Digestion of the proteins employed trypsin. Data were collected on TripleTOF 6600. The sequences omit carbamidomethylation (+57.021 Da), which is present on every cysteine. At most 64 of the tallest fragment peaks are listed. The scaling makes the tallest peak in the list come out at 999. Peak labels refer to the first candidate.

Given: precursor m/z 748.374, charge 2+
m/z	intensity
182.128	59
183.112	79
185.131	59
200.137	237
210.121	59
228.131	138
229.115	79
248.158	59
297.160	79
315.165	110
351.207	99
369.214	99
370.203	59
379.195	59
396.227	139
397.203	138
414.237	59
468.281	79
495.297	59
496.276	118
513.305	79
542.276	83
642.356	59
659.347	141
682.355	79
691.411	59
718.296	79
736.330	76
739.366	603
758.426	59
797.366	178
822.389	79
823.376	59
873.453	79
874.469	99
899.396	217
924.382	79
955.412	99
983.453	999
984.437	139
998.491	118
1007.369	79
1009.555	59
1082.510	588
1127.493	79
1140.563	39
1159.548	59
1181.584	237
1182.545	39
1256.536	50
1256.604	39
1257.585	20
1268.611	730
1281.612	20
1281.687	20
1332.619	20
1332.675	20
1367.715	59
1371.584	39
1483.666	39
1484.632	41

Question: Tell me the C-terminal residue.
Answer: K, that is, lysine.

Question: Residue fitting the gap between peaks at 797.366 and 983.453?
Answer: The gap is 186.087, which matches tryptophan (W), residue mass 186.079.

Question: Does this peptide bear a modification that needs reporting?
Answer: No, nothing to report.

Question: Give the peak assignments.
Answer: y2 at 248.158, y7 at 797.366, y8 at 983.453, y9 at 1082.510, y10 at 1181.584, y11 at 1268.611, b2 at 228.131, b3 at 315.165, b4 at 414.237, b5 at 513.305, b2-H2O at 210.121, b3-H2O at 297.160, b4-H2O at 396.227, b4-NH3 at 397.203, b5-H2O at 495.297, b5-NH3 at 496.276, b6-NH3 at 682.355, b10-H2O at 1159.548, b12-NH3 at 1332.619, a2 at 200.137, p-H2O++ at 739.366

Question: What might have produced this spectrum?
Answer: QVSVVWDAYEATK
Confidence: 0.99
Runners-up: none found